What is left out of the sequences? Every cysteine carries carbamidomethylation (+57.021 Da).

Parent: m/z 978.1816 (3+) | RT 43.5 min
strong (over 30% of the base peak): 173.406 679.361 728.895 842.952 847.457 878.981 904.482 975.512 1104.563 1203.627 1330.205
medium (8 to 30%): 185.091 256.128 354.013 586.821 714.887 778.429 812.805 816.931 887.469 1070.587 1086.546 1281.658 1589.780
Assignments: 847.457 is y(7) | 904.482 is y(8) +G | 975.512 is y(9) +A | 1104.563 is y(10) +E | 1203.627 is y(11) +V | 1589.780 is y(15) | 1281.658 is y(24)²⁺ | 1330.205 is y(25)²⁺ +P | 1086.546 is y(10)-H2O | 842.952 is y(16)-H2O²⁺ | 185.091 is b(2)-H2O | 256.128 is b(3)-H2O
Interpretation: TTAPPNLVLGHEITGEVVEAGPDVEFIK
Conf.: 90%
Other contenders: none found
Modifications: none | Chemical formula: C132H210N32O43 | Precursor mass error: +0.0 ppm | Cleavages seen: 8 of 27 | From protein: Glutathione-independent formaldehyde dehydrogenase (fdhA, A0A0D8FW21) | Residues: 67-94 | Residues whose order the peaks leave open: T1-A3, P5-I13, T14-V17, P22-K28

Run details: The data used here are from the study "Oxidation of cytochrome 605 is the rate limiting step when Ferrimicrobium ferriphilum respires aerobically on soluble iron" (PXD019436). The biological material was derived from Ferrimicrobium acidiphilum DSM 19497. Experimental condition: strain: DSM 19497; material: cells. enzyme=trypsin. The mass spectrometer used was Orbitrap Fusion, with HCD as the fragmentation method.